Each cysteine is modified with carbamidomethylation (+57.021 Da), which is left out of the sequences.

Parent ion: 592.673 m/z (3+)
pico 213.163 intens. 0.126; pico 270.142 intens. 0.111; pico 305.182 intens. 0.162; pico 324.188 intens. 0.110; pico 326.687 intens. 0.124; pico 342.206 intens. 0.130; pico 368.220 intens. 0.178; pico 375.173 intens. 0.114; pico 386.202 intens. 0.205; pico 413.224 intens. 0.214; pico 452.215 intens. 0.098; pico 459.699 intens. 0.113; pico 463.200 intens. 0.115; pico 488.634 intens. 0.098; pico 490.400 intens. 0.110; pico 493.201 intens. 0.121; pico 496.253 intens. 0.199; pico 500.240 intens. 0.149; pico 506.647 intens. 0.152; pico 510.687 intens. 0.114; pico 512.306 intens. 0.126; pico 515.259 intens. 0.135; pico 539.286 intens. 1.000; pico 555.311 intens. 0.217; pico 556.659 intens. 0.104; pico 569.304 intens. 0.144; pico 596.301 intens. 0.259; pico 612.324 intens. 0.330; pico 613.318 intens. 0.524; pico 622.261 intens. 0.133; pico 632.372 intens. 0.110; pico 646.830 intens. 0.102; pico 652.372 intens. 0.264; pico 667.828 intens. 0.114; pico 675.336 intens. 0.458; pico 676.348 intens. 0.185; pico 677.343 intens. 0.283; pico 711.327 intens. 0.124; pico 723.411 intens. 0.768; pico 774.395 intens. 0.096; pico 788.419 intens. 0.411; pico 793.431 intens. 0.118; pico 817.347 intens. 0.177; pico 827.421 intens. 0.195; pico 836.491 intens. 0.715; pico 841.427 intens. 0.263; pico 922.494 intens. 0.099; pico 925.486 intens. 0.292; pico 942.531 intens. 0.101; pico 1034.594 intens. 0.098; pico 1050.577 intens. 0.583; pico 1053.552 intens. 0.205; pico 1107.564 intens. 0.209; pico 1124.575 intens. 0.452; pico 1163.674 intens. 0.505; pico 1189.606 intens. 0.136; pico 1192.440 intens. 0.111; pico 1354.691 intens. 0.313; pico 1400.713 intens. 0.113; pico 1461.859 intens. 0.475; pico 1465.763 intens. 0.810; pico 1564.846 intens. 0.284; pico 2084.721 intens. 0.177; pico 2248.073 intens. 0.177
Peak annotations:
305.182,y3
539.286,y5
652.372,y6
326.687,y6²⁺
723.411,y7
836.491,y8
1050.577,y10
1163.674,y11
1461.859,y14
386.202,b4
613.318,b6
841.427,b8
496.253,b5-H2O
596.301,b6-NH3
922.494,b9-H2O
Candidate: LSNAQVIDVLAIPHTGK 0.99
Chemical formula: C79H134N22O24; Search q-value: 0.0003; Order not shown by the fragments: L1-N3, Q5-V6, P13-H14, T15-K17

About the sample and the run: Digested with trypsin. The instrument used was timsTOF Pro.